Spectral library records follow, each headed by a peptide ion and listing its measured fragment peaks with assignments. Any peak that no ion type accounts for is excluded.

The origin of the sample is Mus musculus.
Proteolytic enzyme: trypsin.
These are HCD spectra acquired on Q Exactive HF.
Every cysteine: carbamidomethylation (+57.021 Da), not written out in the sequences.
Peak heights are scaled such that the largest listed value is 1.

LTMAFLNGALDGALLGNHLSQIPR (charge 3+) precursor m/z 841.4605
[
187.144 <0.165> <a2>
197.129 <0.177> <b2-H2O>
203.085 <0.136> <int(MA)>
215.140 <0.271> <b2>
272.172 <0.651> <y2>
304.133 <0.213> <int(TMA)>
328.170 <0.421> <b3-H2O>
346.180 <0.132> <b3>
350.154 <0.185> <int(MAF)>
385.257 <0.143> <y3>
417.217 <0.214> <b4>
546.277 <0.189> <b5-H2O>
600.348 <0.376> <y5>
688.395 <0.245> <y13(2+)>
688.897 <0.289> <y13(2+)+i>
713.434 <0.179> <y6>
745.909 <0.200> <y14(2+)>
802.451 <0.236> <y15(2+)>
837.970 <0.172> <y16(2+)>
850.490 <0.133> <y7>
866.479 <0.289> <y17(2+)>
866.981 <0.428> <y17(2+)+i>
914.993 <0.237> <y18-NH3(2+)>
923.504 <0.399> <y18(2+)>
964.534 <0.125> <y8>
980.042 <0.393> <y19(2+)>
1021.555 <1.000> <y9>
1053.577 <0.206> <y20(2+)>
1080.585 <0.124> <y21-NH3(2+)>
1089.094 <0.158> <y21(2+)>
1134.639 <0.554> <y10>
1247.725 <0.303> <y11>
1375.781 <0.251> <y13>
1490.803 <0.216> <y14>
]
Est. probability: 99%

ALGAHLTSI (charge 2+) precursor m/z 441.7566
[
157.134 <1.000> <a2>
185.129 <0.196> <b2>
201.124 <0.257> <y2-H2O>
219.134 <0.156> <y2>
242.150 <0.578> <b3>
251.150 <0.153> <int(HL)>
266.125 <0.500> <int(GAH)>
313.187 <0.330> <b4>
379.209 <0.334> <int(LGAH)>
450.247 <0.075> <b5>
563.332 <0.094> <b6>
570.325 <0.064> <y5>
664.378 <0.063> <b7>
680.376 <0.130> <y7-H2O>
698.384 <0.260> <y7>
733.400 <0.076> <b8-H2O>
]
Est. probability: 99%